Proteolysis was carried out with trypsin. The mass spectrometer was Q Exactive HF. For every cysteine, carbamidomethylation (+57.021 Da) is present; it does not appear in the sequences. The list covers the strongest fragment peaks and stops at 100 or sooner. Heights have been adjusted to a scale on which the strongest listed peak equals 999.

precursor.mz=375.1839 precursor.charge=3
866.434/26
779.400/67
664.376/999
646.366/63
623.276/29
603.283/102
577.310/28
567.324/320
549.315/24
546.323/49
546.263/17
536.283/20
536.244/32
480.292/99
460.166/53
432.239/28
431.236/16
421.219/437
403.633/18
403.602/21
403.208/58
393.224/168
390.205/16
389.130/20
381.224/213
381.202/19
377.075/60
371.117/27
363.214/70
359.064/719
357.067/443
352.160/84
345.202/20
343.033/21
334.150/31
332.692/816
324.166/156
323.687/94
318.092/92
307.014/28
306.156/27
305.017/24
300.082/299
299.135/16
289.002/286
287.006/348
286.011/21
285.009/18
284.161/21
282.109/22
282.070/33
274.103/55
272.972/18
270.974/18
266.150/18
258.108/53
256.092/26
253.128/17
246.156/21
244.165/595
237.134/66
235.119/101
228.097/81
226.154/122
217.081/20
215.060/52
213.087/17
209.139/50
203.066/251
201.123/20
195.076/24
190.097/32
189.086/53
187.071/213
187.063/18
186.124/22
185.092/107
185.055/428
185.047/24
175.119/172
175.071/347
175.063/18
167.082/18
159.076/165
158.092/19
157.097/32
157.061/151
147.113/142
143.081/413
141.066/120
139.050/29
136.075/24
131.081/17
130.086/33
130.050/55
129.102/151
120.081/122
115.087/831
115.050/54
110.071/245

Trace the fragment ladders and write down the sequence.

Given a precursor m/z of 375.1839 and a charge of 3+, the neutral mass equals 1122.530 Da.

Series: y; read from: C-terminus; start: water plus a proton (19.018):
y1 147.113: +128.095 = K
y2 244.165: +97.052 = P
y3 381.224: +137.059 = H
y4 480.292: +99.068 = V
y5 567.324: +87.032 = S
y6 664.376: +97.052 = P
y7 779.400: +115.024 = D
y8 866.434: +87.034 = S
Last y -> MH+ (whole peptide): 257.10 = a gap (could be A + W, or C(+57.02) + P, or E + Q, in either order)

b-ion ladder, read starting at the N-terminus, from a single proton (1.007):
b2 143.081: +142.074 = maybe A + A
b3 258.108: +115.027 = D
b5 460.166: +202.058 = a gap (could be A + M, or D + S, in either order)

These singly charged ions give only part of the sequence: [142.074 Da]DSDPSVHPK.

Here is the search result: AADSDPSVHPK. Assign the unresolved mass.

AA weighs 142.074, for the gap of 142.074.
Total: 1122.531 Da calculated, 1122.530 Da from the precursor.

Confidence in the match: very high, 99%
Peak annotations: y6 664.376 | a2 115.087 | y6 2+ 332.692 | y2 244.165 | internal-PSVH 421.219 | internal-DS-H2O 185.055 | b2 143.081 | internal-DS-CO 175.071 | y5 567.324 | internal-DSD-H2O 300.082 | internal-DS 203.066 | immonium H 110.071 | internal-AD 187.071 | y3 381.224 | internal-AD-CO 159.076 | internal-SVH 324.166 | y1-H2O 129.102 | y1 147.113 | y2-H2O 226.154 | internal-PS 185.092 | internal-HP 235.119 | y4 480.292 | y6-H2O 2+ 323.687 | internal-DSD 318.092 | y3-H2O 363.214 | y7 779.400 | internal-VH 237.134 | y6-H2O 646.366 | internal-ADS 274.103 | b3 258.108 | b5 460.166 | internal-VH-CO 209.139 | y1-NH3 130.086 | internal-PS-CO 157.097 | internal-SVH-H2O 306.156 | y8 866.434 | internal-ADS-H2O 256.092 | y5-H2O 549.315 | internal-PSV 284.161 | internal-ADSD 389.130 | y7-H2O 2+ 381.202 | internal-PS-H2O 167.082 | internal-PSV-H2O 266.150 | internal-DP 213.087 | y7 2+ 390.205